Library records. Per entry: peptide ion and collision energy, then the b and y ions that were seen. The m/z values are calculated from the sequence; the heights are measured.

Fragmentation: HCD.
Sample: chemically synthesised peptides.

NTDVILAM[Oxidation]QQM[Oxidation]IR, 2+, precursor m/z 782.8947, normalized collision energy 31
175.119 16 y1
216.098 88 b2
288.203 10 y2
331.125 100 b3
430.193 78 b4
435.238 11 y3
511.760 3 y8 2+
543.277 25 b5
563.297 10 y4
691.356 19 y5
727.398 4 b7
838.391 26 y6
909.428 80 y7
1022.512 88 y8
1135.596 50 y9
1234.665 6 y10
1349.692 10 y11

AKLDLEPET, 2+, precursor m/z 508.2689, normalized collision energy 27
120.066 70 y1
200.139 20 b2
249.108 8 y2
313.223 6 b3
335.692 5 b6 2+
346.161 100 y3
384.219 10 b7 2+
428.250 14 b4
448.740 2 b8 2+
475.203 6 y4
541.334 16 b5
670.377 74 b6
767.430 5 b7
896.472 37 b8

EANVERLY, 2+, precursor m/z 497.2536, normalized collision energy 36
182.081 15 y1
201.087 11 b2
295.165 7 y2
315.130 7 b3
414.198 1 b4
451.266 39 y3
580.309 100 y4
679.377 45 y5
699.342 4 b6
793.420 50 y6
864.457 9 y7

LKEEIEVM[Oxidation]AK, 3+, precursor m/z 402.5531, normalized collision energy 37
147.113 87 y1
218.150 100 y2
232.631 3 y4 2+
242.186 44 b2
250.639 5 b4 2+
365.185 93 y3
371.229 44 b3
464.254 60 y4
500.271 38 b4
593.296 28 y5
613.356 6 b5
706.380 3 y6
742.398 4 b6

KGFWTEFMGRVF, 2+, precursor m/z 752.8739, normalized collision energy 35
166.086 11 y1
186.124 23 b2
265.155 7 y2
333.192 42 b3
421.256 5 y3
478.277 32 y4
519.271 25 b4
586.781 1 y9 2+
609.318 32 y5
620.319 6 b5
620.800 33 b10 2+
670.334 9 b11 2+
749.362 8 b6
756.386 63 y6
885.429 49 y7
896.430 7 b7
986.476 100 y8
1027.471 4 b8
1084.492 2 b9
1172.556 51 y9
1319.624 15 y10
1376.646 32 y11

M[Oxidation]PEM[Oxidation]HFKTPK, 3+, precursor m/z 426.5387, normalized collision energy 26
147.113 12 y1
244.166 24 y2
245.095 3 b2
310.692 13 y5 2+
329.620 1 b5 2+
345.213 14 y3
374.138 3 b3
379.221 2 y6 2+
452.739 17 y7 2+
473.308 10 y4
517.260 14 y8 2+
565.787 100 y9 2+
620.377 13 y5
658.232 5 b5
757.436 4 y6
805.301 1 b6

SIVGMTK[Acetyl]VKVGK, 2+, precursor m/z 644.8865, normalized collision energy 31
147.113 35 y1
201.123 100 b2
204.134 21 y2
300.192 5 b3
303.203 21 y3
357.213 8 b4
401.263 4 y7 2+
431.298 26 y4
466.784 6 y8 2+
495.294 32 y9 2+
530.366 9 y5
544.828 98 y10 2+
700.472 16 y6
801.519 40 y7
932.560 17 y8
989.581 86 y9
1088.650 59 y10

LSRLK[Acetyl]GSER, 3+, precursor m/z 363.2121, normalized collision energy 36
175.119 38 y1
201.123 1 b2
304.162 4 y2
309.664 2 y5 2+
357.224 10 b3
366.206 2 y6 2+
391.194 5 y3
444.257 9 y7 2+
448.215 42 y4
487.773 100 y8 2+
618.321 24 y5
731.405 25 y6